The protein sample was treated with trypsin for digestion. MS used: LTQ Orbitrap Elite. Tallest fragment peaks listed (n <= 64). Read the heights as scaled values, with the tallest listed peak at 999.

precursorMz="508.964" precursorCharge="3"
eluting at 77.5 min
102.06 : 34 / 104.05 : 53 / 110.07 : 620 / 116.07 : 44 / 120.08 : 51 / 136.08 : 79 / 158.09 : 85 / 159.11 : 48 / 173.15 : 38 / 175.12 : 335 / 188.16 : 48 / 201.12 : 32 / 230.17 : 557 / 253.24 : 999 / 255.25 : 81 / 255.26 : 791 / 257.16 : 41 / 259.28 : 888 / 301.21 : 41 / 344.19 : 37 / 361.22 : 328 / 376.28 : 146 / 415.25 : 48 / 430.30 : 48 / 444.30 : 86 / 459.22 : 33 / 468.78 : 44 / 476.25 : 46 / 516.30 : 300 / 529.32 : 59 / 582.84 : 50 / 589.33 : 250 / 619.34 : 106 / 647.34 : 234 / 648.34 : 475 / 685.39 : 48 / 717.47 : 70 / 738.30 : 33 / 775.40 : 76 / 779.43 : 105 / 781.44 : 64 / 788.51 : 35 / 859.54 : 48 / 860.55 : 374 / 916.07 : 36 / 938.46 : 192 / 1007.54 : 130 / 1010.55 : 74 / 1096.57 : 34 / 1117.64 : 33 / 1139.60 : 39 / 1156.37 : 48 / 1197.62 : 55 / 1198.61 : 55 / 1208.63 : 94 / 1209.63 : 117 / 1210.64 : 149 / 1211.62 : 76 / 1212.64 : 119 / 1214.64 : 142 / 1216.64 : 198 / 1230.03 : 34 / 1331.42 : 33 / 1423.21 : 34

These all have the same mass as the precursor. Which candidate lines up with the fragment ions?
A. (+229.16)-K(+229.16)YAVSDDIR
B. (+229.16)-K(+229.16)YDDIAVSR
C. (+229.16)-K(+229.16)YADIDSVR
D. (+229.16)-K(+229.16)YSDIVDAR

C
How many b and y ions does each candidate match? 4 for A, 5 for B, 8 for C and 3 for D.

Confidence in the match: almost certain, 99%
Interpreted peaks:
intact tag	230.17
y1+	175.12
y3+	361.22
y5+	589.33
y8+	938.46
y1-NH3+	158.09
immonium Y	136.08
y7+	775.40
b6++	582.84
y4+	476.25
b4++	468.78
y2-NH3+	257.16
y3-NH3+	344.19
y4-NH3+	459.22